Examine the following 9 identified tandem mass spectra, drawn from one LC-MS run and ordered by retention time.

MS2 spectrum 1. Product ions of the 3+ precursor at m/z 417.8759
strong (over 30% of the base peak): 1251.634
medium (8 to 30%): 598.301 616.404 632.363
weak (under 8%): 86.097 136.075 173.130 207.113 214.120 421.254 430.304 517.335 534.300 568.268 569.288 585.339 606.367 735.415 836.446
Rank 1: NC(+57.02)EIEGKFVR [strong, 90%]
Molecular formula: C53H86N16O17S
Matched intensity: 5%
Source protein: Elongation factor G (fusA, Q3K5Y5)
Stretches of unproven order: C2-I4, G6-K7, F8-R10
Annotated peaks: 86.097 imm L/I | 606.367 y5 | 421.254 y3 | 569.288 y9++ | 735.415 y6

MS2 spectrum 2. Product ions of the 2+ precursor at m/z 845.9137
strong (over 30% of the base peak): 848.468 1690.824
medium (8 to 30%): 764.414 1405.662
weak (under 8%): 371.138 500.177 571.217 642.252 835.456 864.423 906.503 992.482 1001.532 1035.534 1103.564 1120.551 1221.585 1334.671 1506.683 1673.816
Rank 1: MPQLTQQSAQMTQAK [strong, 90%]
Molecular formula: C69H119N21O24S2
Matched intensity: 52%
Stretches of unproven order: M1-Q3, T5-Q6, S8-K15
Annotated peaks: 1690.824 precursor | 1221.585 y11 | 1334.671 y12 | 864.423 y8 | 992.482 y9

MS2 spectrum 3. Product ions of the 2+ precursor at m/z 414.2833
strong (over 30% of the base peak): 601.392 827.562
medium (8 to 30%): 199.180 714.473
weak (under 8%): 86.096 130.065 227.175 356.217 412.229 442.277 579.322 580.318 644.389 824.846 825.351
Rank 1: IIELLVK [strong, 95%]
Molecular formula: C40H74N8O10
Matched intensity: 91%
Stretches of unproven order: L4-K7
Annotated peaks: 827.562 precursor | 601.392 y5 | 714.473 y6 | 199.180 a2 | 86.096 imm L/I | 227.175 b2 | 356.217 b3

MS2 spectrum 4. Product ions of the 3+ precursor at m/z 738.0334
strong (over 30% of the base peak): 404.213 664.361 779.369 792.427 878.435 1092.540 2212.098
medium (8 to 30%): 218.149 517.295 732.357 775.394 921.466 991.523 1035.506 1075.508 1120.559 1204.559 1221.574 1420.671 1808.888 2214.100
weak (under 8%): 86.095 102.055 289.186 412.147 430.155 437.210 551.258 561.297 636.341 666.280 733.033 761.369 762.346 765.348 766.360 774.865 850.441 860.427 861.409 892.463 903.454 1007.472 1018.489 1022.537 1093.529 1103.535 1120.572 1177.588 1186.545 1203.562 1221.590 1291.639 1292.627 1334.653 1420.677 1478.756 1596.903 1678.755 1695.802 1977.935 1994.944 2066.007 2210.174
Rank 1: LGEHNIDVLEGNEQFINAAK as its M+1 isotope [strong, 90%]
Molecular formula: C96H151N27O33
Matched intensity: 43%
Stretches of unproven order: L1-H4, I6-D7, A19-K20
Annotated peaks: 878.435 b8 | 779.369 b7 | 991.523 b9 | 1120.559 b10 | 218.149 y2 | 1420.671 b13 | 1808.888 b16 | 1204.559 y11-NH3 M+1 | 86.095 imm L/I | 1695.802 b15 | 1177.588 b11 | 850.441 a8 | 551.258 b5 | 289.186 y3 | 1291.639 b12 | 766.360 b14-NH3++ | 861.409 b8-NH3 | 860.427 b8-H2O | 1203.562 y11-NH3 | 1103.535 b10-NH3 | 903.454 y8-NH3 | 774.865 b14++ | 1678.755 b15-NH3 | 761.369 b7-H2O | 762.346 b7-NH3 | 102.055 imm E | 430.155 internal EGNE | 437.210 b4

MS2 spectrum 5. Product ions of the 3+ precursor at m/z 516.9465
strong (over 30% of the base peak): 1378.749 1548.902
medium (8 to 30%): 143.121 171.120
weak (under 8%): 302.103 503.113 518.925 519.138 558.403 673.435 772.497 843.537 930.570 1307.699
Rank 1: AVADDFSAVDGIIKK [very strong, 99%]
Molecular formula: C69H113N17O23
Matched intensity: 73%
Stretches of unproven order: A1-V2, D4-F6, G11-K15
Annotated peaks: 1378.749 y13 | 143.121 a2 | 930.570 y9 | 772.497 y7 | 843.537 y8 | 673.435 y6 | 558.403 y5 | 1307.699 y12 | 302.103 internal ADD

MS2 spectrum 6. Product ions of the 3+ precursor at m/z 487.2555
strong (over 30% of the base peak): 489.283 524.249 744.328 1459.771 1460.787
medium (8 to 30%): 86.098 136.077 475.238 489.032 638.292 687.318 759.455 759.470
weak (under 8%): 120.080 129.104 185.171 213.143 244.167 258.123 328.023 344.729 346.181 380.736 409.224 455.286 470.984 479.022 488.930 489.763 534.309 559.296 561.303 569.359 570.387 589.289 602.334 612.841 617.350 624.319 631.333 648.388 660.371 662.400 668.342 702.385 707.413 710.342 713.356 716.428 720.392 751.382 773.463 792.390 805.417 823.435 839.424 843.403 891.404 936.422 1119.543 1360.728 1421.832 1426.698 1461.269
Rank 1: VLKDIFGYDSFR [strong, 90%]
Molecular formula: C69H102N16O19
Matched intensity: 41%
Stretches of unproven order: V1-L2, K3-I5, S10-R12
Annotated peaks: 1459.771 precursor | 744.328 y6 | 524.249 y4 | 136.077 imm Y | 86.098 imm L/I | 687.318 y5 | 773.463 b7 | 409.224 y3 | 120.080 imm F | 624.319 y10++ | 716.428 b6 | 569.359 b5 | 891.404 y7

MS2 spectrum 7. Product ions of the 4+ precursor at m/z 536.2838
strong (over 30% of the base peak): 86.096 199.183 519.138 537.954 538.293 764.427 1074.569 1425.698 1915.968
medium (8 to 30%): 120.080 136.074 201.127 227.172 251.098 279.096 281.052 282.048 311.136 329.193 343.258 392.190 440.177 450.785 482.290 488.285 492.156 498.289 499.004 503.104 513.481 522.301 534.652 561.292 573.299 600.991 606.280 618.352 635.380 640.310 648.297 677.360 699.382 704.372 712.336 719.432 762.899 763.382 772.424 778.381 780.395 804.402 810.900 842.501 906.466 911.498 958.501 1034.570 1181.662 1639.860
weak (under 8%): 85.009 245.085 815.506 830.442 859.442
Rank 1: LIDYLVDEFKKESGMNLK [strong, 90%]
Molecular formula: C97H156N22O30S
Matched intensity: 33%
Source protein: Chaperone protein DnaK (dnaK, C3K275)
Stretches of unproven order: D3-L5, D7-F9, E12-K18
Annotated peaks: 86.096 imm L/I | 199.183 a2 | 1915.968 y16 | 1425.698 y12 | 906.466 y8 | 778.381 y7 | 618.352 b5 | 762.899 y13++ | 227.172 b2 | 1034.570 y9 | 120.080 imm F | 136.074 imm Y | 810.900 b14-NH3++

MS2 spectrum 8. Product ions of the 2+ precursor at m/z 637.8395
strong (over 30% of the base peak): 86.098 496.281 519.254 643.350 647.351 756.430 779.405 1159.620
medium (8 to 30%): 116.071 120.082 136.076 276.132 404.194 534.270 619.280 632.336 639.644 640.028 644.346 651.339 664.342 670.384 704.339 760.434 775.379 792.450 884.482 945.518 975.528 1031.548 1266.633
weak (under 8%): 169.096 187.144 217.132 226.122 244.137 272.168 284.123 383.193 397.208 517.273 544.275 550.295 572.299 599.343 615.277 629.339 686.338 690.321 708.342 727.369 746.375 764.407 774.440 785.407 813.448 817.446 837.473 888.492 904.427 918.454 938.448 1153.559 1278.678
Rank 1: VDPAIFIGAFQP [very strong, 99%]
Molecular formula: C62H91N13O16
Matched intensity: 56%
Stretches of unproven order: V1-A4
Annotated peaks: 756.430 b7 | 779.405 y7 | 643.350 b6 | 496.281 b5 | 1159.620 b11 | 519.254 y5 | 86.098 imm L/I | 120.082 imm F | 884.482 b9 | 632.336 y6 | 116.071 y1 | 404.194 internal GAFQ | 276.132 internal FQ | 1031.548 b10 | 629.339 precursor-NH3++ | 383.193 b4 | 813.448 b8 | 397.208 internal DPAI | 284.123 internal DPA | 169.096 internal PA

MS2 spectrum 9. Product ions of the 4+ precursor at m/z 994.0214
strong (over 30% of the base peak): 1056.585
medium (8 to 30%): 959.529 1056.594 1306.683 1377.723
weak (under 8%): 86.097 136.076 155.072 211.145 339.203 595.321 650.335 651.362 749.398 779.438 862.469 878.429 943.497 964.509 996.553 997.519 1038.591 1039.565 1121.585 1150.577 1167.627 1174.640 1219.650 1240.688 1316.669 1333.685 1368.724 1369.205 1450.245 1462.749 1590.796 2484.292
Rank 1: ALPIQQQPQYPDAAHLLQVEQNLASYPPLVFAGEAR [strong, 90%]
Molecular formula: C181H278N48O53
Matched intensity: 83%
Stretches of unproven order: A1-Q7, P8-Y10, P11-L23, F31-R36
Annotated peaks: 1056.585 y10 | 959.529 y9 | 1306.683 y12 | 1377.723 y13 | 136.076 imm Y | 1219.650 y11 | 779.438 b7 | 595.321 internal PIQQQ | 86.097 imm L/I | 1167.627 b10 | 1038.591 y10-H2O | 1369.205 b25-NH3++ | 749.398 y7 | 650.335 y6 | 1368.724 b25-H2O++ | 1039.565 y10-NH3 | 862.469 y8 | 339.203 internal PIQ | 211.145 internal LP | 1450.245 b26-H2O++ | 1150.577 b10-NH3

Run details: Organism of origin: Pseudomonas fluorescens. Digestion protease: trypsin. Instrument = TripleTOF 6600.